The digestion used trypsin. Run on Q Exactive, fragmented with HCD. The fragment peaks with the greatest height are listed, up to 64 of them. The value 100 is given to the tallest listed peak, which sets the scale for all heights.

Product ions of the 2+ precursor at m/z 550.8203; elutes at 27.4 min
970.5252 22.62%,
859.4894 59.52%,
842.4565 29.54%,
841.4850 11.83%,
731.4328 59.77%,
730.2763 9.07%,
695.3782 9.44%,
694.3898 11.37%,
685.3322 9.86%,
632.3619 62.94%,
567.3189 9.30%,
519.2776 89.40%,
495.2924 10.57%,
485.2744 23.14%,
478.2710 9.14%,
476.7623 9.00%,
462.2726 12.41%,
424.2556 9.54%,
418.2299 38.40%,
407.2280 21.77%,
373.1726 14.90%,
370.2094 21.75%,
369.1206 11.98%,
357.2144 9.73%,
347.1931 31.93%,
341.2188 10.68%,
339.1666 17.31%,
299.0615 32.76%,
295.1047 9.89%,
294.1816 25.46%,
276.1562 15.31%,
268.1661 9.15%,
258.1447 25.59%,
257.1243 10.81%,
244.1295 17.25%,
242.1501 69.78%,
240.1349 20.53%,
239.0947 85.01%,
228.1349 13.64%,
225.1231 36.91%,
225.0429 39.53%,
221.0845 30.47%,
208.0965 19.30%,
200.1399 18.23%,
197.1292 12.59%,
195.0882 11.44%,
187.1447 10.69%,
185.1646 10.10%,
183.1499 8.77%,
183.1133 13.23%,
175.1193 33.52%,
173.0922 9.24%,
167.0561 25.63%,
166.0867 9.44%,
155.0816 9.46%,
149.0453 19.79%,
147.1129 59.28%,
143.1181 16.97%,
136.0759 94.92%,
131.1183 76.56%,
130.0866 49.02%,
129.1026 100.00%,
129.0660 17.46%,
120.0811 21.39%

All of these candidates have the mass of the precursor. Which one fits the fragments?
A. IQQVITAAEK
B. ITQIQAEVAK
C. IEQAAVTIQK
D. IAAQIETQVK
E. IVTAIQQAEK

Choice A, IQQVITAAEK. In terms of matched b and y ions, the counts are 10 for A, 1 for B, 1 for C, 1 for D and 3 for E.

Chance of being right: 0.99
Annotated peaks:
m/z 147.1129: y1
m/z 276.1562: y2
m/z 347.1931: y3
m/z 418.2299: y4
m/z 519.2776: y5
m/z 632.3619: y6
m/z 731.4328: y7
m/z 859.4894: y8
m/z 242.1501: b2
m/z 370.2094: b3
m/z 129.1026: y1-H2O
m/z 130.0866: y1-NH3
m/z 258.1447: y2-H2O
m/z 357.2144: y7-H2O^2
m/z 841.4850: y8-H2O
m/z 842.4565: y8-NH3
m/z 970.5252: y9-NH3
m/z 485.2744: y9-H2O^2
m/z 225.1231: b2-NH3
m/z 155.0816: int(TA-H2O)
m/z 173.0922: int(TA)
m/z 200.1399: int(QV-CO)
m/z 228.1349: int(QV)
m/z 244.1295: int(TAA)
m/z 257.1243: int(QQ)
m/z 341.2188: int(QVI)
m/z 373.1726: int(TAAE)